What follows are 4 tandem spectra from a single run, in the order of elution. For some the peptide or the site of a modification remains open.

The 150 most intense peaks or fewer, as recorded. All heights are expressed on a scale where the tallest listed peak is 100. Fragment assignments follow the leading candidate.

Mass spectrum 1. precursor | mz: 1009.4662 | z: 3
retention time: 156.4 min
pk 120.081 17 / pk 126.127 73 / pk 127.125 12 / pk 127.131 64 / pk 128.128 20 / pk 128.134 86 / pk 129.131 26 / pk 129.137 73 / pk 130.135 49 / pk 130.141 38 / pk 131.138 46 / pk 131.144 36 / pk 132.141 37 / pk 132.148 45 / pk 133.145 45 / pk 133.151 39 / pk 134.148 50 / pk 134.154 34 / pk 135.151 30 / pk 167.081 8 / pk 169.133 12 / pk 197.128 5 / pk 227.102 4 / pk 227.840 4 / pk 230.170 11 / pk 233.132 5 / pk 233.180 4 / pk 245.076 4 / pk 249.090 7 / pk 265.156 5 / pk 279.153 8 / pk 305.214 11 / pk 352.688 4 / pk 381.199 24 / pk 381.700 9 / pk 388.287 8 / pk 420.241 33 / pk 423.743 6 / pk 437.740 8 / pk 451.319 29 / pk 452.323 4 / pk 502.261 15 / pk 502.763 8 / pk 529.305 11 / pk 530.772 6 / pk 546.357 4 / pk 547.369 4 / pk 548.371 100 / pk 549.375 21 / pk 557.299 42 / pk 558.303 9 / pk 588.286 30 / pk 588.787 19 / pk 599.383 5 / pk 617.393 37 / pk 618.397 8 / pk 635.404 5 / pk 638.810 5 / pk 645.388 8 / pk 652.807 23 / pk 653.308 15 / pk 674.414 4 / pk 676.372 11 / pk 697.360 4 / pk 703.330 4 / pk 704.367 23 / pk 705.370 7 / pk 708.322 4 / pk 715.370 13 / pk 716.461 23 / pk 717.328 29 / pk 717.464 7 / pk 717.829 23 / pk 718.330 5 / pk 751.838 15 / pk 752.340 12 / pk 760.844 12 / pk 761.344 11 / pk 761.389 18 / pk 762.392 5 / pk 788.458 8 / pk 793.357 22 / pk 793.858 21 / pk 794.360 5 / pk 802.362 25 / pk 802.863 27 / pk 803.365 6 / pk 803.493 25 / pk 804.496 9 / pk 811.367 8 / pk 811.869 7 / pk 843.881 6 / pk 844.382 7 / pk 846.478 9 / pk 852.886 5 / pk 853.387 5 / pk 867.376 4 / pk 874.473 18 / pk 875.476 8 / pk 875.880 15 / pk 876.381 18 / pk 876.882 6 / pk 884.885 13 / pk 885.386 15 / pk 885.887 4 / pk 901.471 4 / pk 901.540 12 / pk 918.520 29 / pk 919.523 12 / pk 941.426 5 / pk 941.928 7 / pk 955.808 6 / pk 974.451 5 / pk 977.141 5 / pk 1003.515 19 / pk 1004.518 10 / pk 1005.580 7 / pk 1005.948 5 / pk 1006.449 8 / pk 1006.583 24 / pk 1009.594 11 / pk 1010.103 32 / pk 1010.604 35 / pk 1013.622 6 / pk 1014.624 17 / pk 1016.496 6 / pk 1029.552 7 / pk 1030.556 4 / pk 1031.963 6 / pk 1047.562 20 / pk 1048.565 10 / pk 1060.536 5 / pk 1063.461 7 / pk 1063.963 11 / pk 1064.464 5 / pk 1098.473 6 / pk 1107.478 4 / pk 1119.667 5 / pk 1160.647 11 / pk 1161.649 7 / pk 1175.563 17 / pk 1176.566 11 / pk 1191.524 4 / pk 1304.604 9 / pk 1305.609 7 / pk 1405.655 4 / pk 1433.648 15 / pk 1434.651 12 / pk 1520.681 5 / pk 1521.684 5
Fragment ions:
y1 451.319
y2 548.371
y3 715.370
y5 901.471
y6 1016.496
y9 1405.655
y9 2+ 703.330
b1 420.241
b2 557.299
b2 2+ 279.153
b3 704.367
b3 2+ 352.688
b4 761.389
b4 2+ 381.199
b5 874.473
b5 2+ 437.740
b6 1003.515
b6 2+ 502.261
b7 1060.536
b7 2+ 530.772
b8 1175.563
b8 2+ 588.286
b9 1304.604
b9 2+ 652.807
b10 1433.648
b10 2+ 717.328
b11 1520.681
b11 2+ 760.844
b12 2+ 811.367
b13 2+ 884.885
b14 2+ 941.426
b15 2+ 1005.948
b16 2+ 1063.461
y3-H3PO4 617.393
y3-H2O 697.360
y4-H3PO4 716.461
y5-H3PO4 803.493
y6-H3PO4 918.520
y7-H3PO4 1047.562
y8-H3PO4 1160.647
y12-H2O 2+ 852.886
b10-H2O 2+ 708.322
b11-H2O 2+ 751.838
b12-H2O 2+ 802.362
b13-H2O 2+ 875.880
a2 529.305
a3 676.372
a5 846.478
DE internal 245.076
TM(ox) internal 249.090
F immonium 120.081
intact tag 305.214
reporter 126.127
reporter 127.125
reporter 127.131
reporter 128.128
reporter 128.134
reporter 129.131
reporter 129.137
reporter 130.135
reporter 130.141
reporter 131.138
reporter 131.144
reporter 132.141
reporter 132.148
reporter 133.145
reporter 133.151
reporter 134.148
reporter 134.154
reporter 135.151
b4 2+ iso1 381.700
y1 iso1 452.323
b6 2+ iso1 502.763
y2 iso1 549.375
b2 iso1 558.303
b8 2+ iso1 588.787
y3-H3PO4 iso1 618.397
b9 2+ iso1 653.308
b3 iso1 705.370
y4-H3PO4 iso1 717.464
b10 2+ iso1 717.829
b10 2+ iso2 718.330
b11-H2O 2+ iso1 752.340
b11 2+ iso1 761.344
b4 iso1 762.392
b12-H2O 2+ iso1 802.863
b12-H2O 2+ iso2 803.365
y5-H3PO4 iso1 804.496
b12 2+ iso1 811.869
y12-H2O 2+ iso1 853.387
b5 iso1 875.476
b13-H2O 2+ iso1 876.381
b13-H2O 2+ iso2 876.882
b13 2+ iso1 885.386
b13 2+ iso2 885.887
y6-H3PO4 iso1 919.523
b14 2+ iso1 941.928
b6 iso1 1004.518
b15 2+ iso1 1006.449
y7-H3PO4 iso1 1048.565
b16 2+ iso1 1063.963
b16 2+ iso2 1064.464
y8-H3PO4 iso1 1161.649
b8 iso1 1176.566
b9 iso1 1305.609
b10 iso1 1434.651
b11 iso1 1521.684
Proposed peptides:
1. (tmtpro)-DHFGLEGDEESTM(ox)LEDSVS(ph)PK(tmtpro) (prob. 99%)
PTMs: a TMTpro tag on the N-terminus, oxidation on M13, phosphorylation on S19 and a TMTpro tag on K21
Precursor mass error: +0.2 ppm
Backbone bonds with an ion: 19 of 20
Observed mass: 3025.377 Da

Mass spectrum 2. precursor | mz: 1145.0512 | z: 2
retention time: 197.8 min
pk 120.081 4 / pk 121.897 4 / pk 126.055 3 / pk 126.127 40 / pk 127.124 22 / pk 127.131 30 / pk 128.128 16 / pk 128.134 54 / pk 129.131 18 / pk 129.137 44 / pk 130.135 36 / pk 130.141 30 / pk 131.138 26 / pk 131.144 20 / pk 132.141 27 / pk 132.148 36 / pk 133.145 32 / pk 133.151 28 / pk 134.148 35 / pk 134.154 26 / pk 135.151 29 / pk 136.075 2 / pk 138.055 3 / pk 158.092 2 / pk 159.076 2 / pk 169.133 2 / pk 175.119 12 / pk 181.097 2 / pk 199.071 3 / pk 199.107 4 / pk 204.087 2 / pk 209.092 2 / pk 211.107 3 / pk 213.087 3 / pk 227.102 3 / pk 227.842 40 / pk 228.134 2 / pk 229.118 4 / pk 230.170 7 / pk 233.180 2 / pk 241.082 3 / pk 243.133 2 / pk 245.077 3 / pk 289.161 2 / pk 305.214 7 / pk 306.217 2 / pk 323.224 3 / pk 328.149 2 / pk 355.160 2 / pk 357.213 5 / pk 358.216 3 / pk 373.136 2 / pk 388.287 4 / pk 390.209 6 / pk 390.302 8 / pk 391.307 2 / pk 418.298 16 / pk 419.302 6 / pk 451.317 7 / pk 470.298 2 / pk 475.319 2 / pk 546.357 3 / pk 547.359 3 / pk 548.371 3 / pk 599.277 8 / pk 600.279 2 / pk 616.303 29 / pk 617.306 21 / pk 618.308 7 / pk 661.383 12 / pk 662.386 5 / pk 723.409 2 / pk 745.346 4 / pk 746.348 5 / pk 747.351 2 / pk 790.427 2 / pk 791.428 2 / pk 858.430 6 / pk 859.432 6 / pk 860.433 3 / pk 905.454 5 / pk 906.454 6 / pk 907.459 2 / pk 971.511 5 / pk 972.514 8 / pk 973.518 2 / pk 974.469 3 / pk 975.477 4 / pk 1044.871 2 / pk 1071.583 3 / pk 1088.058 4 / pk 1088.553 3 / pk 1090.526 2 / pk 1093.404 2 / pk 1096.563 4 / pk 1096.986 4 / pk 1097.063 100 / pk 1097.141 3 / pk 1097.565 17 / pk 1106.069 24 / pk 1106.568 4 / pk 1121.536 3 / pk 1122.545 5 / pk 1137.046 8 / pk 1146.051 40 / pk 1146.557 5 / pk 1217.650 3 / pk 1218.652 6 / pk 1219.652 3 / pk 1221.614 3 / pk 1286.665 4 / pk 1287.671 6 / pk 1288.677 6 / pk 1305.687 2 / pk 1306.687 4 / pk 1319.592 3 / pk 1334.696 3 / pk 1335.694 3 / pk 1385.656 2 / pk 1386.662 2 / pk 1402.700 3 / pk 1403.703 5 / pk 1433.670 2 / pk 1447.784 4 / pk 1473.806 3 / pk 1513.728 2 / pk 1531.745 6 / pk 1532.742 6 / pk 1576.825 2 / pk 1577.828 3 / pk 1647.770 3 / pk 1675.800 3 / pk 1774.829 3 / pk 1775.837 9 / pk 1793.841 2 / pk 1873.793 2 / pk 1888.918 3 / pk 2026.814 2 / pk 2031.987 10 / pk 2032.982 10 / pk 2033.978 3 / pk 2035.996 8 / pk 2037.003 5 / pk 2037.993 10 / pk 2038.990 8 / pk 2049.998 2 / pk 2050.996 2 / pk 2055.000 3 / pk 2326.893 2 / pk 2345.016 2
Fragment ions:
y1 175.119
y2 289.161
y3 390.209
y5 616.303
y6 745.346
y7 858.430
y8 971.511
y10 1217.650
b1 418.298
b2 475.319
b3 546.357
b4 661.383
b5 790.427
b6 905.454
y1-NH3 158.092
y5-NH3 599.277
y11-H3PO4 1286.665
b7-H3PO4 974.469
b8-H3PO4 1121.536
a1 390.302
PET internal 328.149
GADE internal 373.136
F immonium 120.081
intact tag 305.214
reporter 126.127
reporter 127.124
reporter 127.131
reporter 128.128
reporter 128.134
reporter 129.131
reporter 129.137
reporter 130.135
reporter 130.141
reporter 131.138
reporter 131.144
reporter 132.141
reporter 132.148
reporter 133.145
reporter 133.151
reporter 134.148
reporter 134.154
reporter 135.151
intact tag iso1 306.217
a1 iso1 391.307
b1 iso1 419.302
y5-NH3 iso1 600.279
y5 iso1 617.306
y5 iso2 618.308
b4 iso1 662.386
b5 iso1 791.428
y7 iso1 859.432
y7 iso2 860.433
b6 iso1 906.454
b6 iso2 907.459
b7-H3PO4 iso1 975.477
y11-H3PO4 iso1 1287.671
y11-H3PO4 iso2 1288.677
Proposed peptides:
1. (tmtpro)-LGADEDS(ph)FVILEPETNR (prob. 99%)
PTMs: a TMTpro tag on the N-terminus and phosphorylation on S7
Precursor mass error: -0.9 ppm
Backbone bonds with an ion: 14 of 16
Observed mass: 2288.088 Da

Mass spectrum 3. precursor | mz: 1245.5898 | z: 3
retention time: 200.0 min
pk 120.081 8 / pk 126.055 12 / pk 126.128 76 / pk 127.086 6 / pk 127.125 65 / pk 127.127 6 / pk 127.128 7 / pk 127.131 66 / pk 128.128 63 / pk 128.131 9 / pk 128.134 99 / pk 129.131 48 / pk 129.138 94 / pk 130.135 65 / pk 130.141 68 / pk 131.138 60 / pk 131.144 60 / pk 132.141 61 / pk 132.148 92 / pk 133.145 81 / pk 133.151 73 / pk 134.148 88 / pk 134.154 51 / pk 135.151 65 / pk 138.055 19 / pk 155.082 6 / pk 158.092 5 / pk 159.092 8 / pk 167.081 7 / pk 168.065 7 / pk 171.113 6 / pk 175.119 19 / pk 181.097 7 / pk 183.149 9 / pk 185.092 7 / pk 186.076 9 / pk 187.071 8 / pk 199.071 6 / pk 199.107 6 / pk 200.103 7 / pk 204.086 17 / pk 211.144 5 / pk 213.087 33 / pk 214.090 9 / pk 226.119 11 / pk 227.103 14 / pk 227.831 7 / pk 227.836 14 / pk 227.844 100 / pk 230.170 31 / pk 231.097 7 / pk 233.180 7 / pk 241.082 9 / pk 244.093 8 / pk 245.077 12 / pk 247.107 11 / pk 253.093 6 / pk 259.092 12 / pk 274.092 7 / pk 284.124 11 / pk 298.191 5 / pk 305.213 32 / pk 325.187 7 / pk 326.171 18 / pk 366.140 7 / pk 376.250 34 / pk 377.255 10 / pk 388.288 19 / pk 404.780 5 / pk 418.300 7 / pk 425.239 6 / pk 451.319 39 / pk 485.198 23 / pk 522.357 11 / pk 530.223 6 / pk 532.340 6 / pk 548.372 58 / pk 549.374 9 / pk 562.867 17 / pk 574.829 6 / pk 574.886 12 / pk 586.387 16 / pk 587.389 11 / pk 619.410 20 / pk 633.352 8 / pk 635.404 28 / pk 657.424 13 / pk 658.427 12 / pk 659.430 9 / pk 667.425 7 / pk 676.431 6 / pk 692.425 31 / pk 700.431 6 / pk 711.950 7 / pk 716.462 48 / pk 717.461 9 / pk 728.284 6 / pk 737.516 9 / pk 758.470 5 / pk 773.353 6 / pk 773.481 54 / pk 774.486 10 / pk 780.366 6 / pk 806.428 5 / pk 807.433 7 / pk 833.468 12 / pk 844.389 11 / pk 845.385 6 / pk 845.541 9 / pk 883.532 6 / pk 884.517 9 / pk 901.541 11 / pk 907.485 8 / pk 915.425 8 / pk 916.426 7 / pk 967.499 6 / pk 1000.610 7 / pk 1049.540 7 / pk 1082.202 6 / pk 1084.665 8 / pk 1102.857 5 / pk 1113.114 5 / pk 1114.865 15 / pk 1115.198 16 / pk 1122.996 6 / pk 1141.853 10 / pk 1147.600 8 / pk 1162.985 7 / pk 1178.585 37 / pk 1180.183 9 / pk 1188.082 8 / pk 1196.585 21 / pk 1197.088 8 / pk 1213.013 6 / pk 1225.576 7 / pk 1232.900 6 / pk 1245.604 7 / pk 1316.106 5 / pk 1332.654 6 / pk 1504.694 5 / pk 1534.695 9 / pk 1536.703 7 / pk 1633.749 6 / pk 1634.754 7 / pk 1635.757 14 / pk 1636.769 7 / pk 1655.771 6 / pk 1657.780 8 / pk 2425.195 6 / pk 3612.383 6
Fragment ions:
y1 451.319
y2 548.372
y3 635.404
y5 845.541
b1 376.250
b3 633.352
b5 833.468
b7 1049.540
b8 1178.585
b10 1332.654
y8-H3PO4 1084.665
W immonium 159.092
intact tag 305.213
reporter 126.128
reporter 127.125
reporter 127.127
reporter 127.128
reporter 127.131
reporter 128.128
reporter 128.131
reporter 128.134
reporter 129.131
reporter 129.138
reporter 130.135
reporter 130.141
reporter 131.138
reporter 131.144
reporter 132.141
reporter 132.148
reporter 133.145
reporter 133.151
reporter 134.148
reporter 134.154
reporter 135.151
b1 iso1 377.255
y2 iso1 549.374
Proposed peptides:
1. (tmtpro)-AEQSISEEPGWEEEEEELM(ox)GIS(ph)PISPK(tmtpro) (prob. 90%)
PTMs: a TMTpro tag on the N-terminus, oxidation on M19, phosphorylation on S22 and a TMTpro tag on K27
Precursor mass error: +0.6 ppm
Backbone bonds with an ion: 10 of 26
Observed mass: 3733.748 Da

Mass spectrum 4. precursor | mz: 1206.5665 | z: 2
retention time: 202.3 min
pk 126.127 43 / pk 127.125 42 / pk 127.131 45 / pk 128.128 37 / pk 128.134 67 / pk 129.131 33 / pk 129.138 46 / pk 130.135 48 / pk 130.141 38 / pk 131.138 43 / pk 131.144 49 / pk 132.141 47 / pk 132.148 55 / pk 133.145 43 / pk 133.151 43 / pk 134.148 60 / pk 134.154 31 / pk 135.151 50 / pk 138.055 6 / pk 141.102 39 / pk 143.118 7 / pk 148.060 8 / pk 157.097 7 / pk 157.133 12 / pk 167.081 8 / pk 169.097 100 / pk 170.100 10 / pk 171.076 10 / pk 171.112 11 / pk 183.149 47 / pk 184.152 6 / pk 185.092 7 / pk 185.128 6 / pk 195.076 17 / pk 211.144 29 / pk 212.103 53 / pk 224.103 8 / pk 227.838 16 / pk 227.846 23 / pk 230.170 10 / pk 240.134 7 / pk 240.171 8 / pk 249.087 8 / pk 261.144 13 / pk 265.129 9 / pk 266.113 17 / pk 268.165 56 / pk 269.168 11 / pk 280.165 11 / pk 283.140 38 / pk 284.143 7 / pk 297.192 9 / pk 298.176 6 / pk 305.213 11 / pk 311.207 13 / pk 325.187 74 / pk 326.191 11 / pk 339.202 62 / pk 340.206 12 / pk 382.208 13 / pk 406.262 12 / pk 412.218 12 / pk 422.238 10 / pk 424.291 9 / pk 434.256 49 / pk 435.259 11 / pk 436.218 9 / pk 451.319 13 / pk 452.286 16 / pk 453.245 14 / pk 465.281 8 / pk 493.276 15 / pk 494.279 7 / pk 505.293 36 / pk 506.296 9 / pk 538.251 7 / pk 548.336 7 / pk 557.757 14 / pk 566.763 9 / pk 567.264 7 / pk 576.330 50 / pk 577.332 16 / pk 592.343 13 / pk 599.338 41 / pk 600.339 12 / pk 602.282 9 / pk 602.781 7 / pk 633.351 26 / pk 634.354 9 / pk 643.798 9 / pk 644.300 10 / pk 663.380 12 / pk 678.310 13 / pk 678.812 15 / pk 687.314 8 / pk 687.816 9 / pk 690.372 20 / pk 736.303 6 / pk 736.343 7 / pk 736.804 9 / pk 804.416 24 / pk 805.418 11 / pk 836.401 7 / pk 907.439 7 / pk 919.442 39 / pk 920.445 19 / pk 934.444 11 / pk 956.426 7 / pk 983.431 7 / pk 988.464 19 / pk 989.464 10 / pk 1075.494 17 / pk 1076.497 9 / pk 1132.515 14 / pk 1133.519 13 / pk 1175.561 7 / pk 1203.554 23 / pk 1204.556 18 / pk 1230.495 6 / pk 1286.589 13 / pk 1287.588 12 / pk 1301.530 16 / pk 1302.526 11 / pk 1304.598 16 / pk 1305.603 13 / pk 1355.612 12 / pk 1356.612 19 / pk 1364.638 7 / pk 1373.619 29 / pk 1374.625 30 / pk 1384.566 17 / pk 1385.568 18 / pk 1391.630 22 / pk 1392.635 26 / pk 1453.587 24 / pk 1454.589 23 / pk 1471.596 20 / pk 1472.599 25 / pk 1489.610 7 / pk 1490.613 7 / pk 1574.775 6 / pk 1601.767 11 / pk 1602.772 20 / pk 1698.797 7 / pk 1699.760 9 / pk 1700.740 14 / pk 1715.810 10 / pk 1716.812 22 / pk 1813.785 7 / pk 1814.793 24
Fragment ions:
y1 148.060
y2 261.144
y6 599.338
b1 434.256
b2 505.293
b3 576.330
b4 633.351
b5 690.372
b6 804.416
b7 919.442
b10 1230.495
b11 1301.530
b13 1489.610
b15 1699.760
b16 1813.785
b8-H3PO4 988.464
b9-H3PO4 1075.494
b10-H3PO4 1132.515
b11-H3PO4 1203.554
b12-H3PO4 1304.598
b12-H2O 1384.566
b13-H3PO4 1391.630
b13-H2O 1471.596
b15-H3PO4 1601.767
b16-H3PO4 1715.810
a1 406.262
a3 548.336
PAV internal 268.165
SPI-H2O internal 280.165
NPA internal 283.140
SPI internal 298.176
PIN internal 325.187
PAVA internal 339.202
NPAV internal 382.208
SPIN internal 412.218
PINP internal 422.238
PAVAL internal 452.286
PINPA internal 493.276
PINPAV internal 592.343
intact tag 305.213
reporter 126.127
reporter 127.125
reporter 127.131
reporter 128.128
reporter 128.134
reporter 129.131
reporter 129.138
reporter 130.135
reporter 130.141
reporter 131.138
reporter 131.144
reporter 132.141
reporter 132.148
reporter 133.145
reporter 133.151
reporter 134.148
reporter 134.154
reporter 135.151
PAV internal iso1 269.168
NPA internal iso1 284.143
PIN internal iso1 326.191
PAVA internal iso1 340.206
b1 iso1 435.259
PINPA internal iso1 494.279
b2 iso1 506.296
b3 iso1 577.332
y6 iso1 600.339
b4 iso1 634.354
b6 iso1 805.418
b7 iso1 920.445
b8-H3PO4 iso1 989.464
b9-H3PO4 iso1 1076.497
b10-H3PO4 iso1 1133.519
b11-H3PO4 iso1 1204.556
b11 iso1 1302.526
b12-H3PO4 iso1 1305.603
b12-H2O iso1 1385.568
b13-H3PO4 iso1 1392.635
b13-H2O iso1 1472.599
b13 iso1 1490.613
b15-H3PO4 iso1 1602.772
Proposed peptides:
1. (tmtpro)-EAAGGNDS(ph)SGATSPINPAVALE (prob. 80%)
2. (tmtpro)-EAAGGNDSS(ph)GATSPINPAVALE (prob. 20%)
Observed mass: 2411.118 Da

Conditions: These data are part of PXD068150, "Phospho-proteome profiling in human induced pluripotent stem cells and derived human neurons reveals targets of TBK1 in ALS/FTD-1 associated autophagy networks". Organism of origin: Homo sapiens. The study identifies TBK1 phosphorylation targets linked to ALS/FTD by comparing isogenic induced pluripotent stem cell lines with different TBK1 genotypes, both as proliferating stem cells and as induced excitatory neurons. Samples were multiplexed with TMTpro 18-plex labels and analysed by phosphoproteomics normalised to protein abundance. The sample: method: TMTpro 18-plex, Orbitrap HCD MS2. enzyme=trypsin. The technique used to fragment the peptides was HCD.